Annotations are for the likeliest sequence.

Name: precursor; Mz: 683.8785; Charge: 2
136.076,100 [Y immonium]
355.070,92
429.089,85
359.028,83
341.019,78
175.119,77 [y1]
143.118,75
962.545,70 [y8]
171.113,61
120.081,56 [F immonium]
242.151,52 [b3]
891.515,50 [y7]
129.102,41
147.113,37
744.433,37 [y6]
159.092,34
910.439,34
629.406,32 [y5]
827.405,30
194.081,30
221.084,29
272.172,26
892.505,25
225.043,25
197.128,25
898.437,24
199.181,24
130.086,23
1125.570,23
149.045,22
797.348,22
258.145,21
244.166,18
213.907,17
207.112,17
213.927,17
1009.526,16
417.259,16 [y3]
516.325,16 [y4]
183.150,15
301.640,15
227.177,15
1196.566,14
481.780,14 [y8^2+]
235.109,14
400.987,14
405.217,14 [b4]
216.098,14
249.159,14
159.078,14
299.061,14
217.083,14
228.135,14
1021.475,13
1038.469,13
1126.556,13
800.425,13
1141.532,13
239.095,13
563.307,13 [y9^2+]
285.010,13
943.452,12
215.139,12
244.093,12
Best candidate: AGLYAFDLVNKR - 0.99
Modifications: none | Formula: C63H99N17O17 | Calculated monoisotopic mass: 1365.7405 Da | Share of listed intensity explained: 29% | Backbone bonds with an ion: 8 of 11 | Measured neutral mass: 1365.742 Da | Order taken from the database: A1-L3, N10-K11

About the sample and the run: Proteins were cut into peptides with trypsin. The instrument in this experiment was Q Exactive HF; ions were fragmented by HCD.